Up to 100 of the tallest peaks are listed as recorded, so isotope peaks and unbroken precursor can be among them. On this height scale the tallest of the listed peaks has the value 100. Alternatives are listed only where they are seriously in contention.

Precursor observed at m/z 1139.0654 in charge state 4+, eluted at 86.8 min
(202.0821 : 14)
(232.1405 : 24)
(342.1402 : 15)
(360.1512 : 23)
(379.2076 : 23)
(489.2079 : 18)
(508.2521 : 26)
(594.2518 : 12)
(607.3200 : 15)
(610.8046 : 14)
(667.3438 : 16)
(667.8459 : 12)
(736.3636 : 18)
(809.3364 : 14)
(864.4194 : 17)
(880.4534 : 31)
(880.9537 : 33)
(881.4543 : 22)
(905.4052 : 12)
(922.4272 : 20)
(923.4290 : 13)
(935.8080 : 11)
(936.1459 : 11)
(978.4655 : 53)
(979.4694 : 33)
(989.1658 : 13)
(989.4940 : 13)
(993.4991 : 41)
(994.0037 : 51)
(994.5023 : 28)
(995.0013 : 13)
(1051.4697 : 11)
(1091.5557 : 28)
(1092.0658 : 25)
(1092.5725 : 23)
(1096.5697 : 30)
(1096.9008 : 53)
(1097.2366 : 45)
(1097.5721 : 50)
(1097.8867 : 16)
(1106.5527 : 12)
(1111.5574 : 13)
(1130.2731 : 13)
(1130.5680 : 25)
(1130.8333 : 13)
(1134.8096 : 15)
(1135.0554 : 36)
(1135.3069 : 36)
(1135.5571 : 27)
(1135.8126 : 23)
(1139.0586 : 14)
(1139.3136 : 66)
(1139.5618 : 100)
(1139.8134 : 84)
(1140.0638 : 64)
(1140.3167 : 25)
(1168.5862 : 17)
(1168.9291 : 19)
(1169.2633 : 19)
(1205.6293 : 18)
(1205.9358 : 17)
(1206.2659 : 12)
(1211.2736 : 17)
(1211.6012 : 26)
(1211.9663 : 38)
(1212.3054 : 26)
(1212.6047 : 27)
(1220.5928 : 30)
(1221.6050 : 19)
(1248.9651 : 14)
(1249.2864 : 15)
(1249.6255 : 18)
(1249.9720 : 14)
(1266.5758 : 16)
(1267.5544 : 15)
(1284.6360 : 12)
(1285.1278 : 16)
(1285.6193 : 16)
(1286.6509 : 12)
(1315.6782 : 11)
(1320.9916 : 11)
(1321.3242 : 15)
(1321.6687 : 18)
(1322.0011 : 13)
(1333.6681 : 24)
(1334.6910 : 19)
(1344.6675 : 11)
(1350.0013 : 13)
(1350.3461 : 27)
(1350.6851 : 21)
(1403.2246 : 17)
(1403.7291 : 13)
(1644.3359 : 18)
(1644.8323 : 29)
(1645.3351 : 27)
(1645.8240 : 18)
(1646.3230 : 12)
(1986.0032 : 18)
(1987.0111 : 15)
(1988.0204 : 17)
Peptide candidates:
1) NSGTFSSQIENTPILC[Carbamidomethyl]PFHLQPVPEPETVLKNQEVEFGRN [strong, 85%]
Mods: carbamidomethylation on C16 | Formula: C201H310N54O65S | Calculated mass: 4552.2333 Da | Precursor neutral mass: 4552.232 Da | Stretches of unproven order: N1-S2, G3-T4, F5-S6, S7-Q8, N11-T12, P13-Q21, P22-V23, P24-E25, P26-V29, K31-N32, Q33-N40
Fragment annotation:
y8: 978.4655
y10: 1220.5928
y10^2+: 610.8046
y11: 1333.6681
y11^2+: 667.3438
y15^2+: 880.4534
y17: 1986.0032
y17^2+: 993.4991
y19^2+: 1091.5557
y28^2+: 1644.3359
y28^3+: 1096.5697
y31^3+: 1211.2736
y32^3+: 1248.9651
b2: 202.0821
b4: 360.1512
b6: 594.2518
b8: 809.3364
b9: 922.4272
b10: 1051.4697
b12: 1266.5758
b23^2+: 1284.6360
y11-18: 1315.6782
b4-18: 342.1402
b5-18: 489.2079
b9-17: 905.4052
precursor-17^4+: 1134.8096
precursor^4+: 1139.0586
HLQ internal: 379.2076
y11^2+ isotope: 667.8459
y15^2+ isotope: 880.9537
y15^2+ 2nd isotope: 881.4543
b9 isotope: 923.4290
y8 isotope: 979.4694
y17^2+ isotope: 994.0037
y17^2+ 2nd isotope: 994.5023
y17^2+ 3rd isotope: 995.0013
y19^2+ isotope: 1092.0658
y19^2+ 2nd isotope: 1092.5725
y28^3+ isotope: 1096.9008
y28^3+ 2nd isotope: 1097.2366
y28^3+ 3rd isotope: 1097.5721
precursor-17^4+ isotope: 1135.0554
precursor-17^4+ 2nd isotope: 1135.3069
precursor-17^4+ 3rd isotope: 1135.5571
precursor^4+ isotope: 1139.3136
precursor^4+ 2nd isotope: 1139.5618
precursor^4+ 3rd isotope: 1139.8134
y31^3+ isotope: 1211.6012
y10 isotope: 1221.6050
b23^2+ isotope: 1285.1278
b23^2+ 2nd isotope: 1285.6193
y28^2+ isotope: 1644.8323
y28^2+ 2nd isotope: 1645.3351
y28^2+ 3rd isotope: 1645.8240
y17 isotope: 1987.0111
y17 2nd isotope: 1988.0204

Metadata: Organism of origin: Homo sapiens. Sample conditions: extract: K-GG peptide immunoprecipitation; dose: 5 mg protein input. The peptide ions were fragmented by HCD.